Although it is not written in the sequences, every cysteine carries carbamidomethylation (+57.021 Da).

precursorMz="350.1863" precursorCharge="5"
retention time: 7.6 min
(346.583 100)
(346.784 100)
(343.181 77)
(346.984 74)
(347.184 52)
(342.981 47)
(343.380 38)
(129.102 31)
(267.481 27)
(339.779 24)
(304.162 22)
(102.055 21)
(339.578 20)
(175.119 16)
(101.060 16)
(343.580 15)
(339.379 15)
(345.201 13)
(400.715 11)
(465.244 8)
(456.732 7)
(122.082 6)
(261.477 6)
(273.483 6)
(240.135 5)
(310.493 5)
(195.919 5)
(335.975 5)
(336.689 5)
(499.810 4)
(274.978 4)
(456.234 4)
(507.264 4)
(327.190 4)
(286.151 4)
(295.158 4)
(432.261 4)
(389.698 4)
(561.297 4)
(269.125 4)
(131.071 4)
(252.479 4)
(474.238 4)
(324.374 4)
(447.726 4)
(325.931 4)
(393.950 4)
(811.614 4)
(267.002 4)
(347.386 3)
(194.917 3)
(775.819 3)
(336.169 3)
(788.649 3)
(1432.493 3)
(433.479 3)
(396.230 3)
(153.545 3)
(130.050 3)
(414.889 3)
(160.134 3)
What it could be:
1) ERKKEEEEKEKER	0.99
From protein: Splicing factor 3A subunit 1 (SF3A1, Q15459)
Order taken from the database: K3-E6
Labelled peaks:
  175.119 y1
  304.162 y2
  432.261 y3
  561.297 y4
  345.201 y5²⁺
  273.483 y6³⁺
  474.238 y7²⁺
  324.374 y12⁵⁺
  286.151 b2
  400.715 b6²⁺
  267.481 b6³⁺
  465.244 b7²⁺
  310.493 b7³⁺
  336.689 y5-NH3²⁺
  269.125 b2-NH3
  396.230 b3-H2O
  327.190 b5-H2O²⁺
  456.234 b7-H2O²⁺
  456.732 b7-NH3²⁺
  102.055 a1
  346.583 prec-H2O⁵⁺
  346.784 prec-NH3⁵⁺
  346.984 prec-NH3⁵⁺ M+1
  347.184 prec-NH3⁵⁺ M+2
  347.386 prec-NH3⁵⁺ M+3

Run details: Species sampled: Homo sapiens. Sample conditions: strain: HEK293T; medium: DMEM with 10% fetal calf serum and 2 mM glutamine; method: Q Exactive, HCD, label-free. Protease: trypsin. Dissociation method: HCD.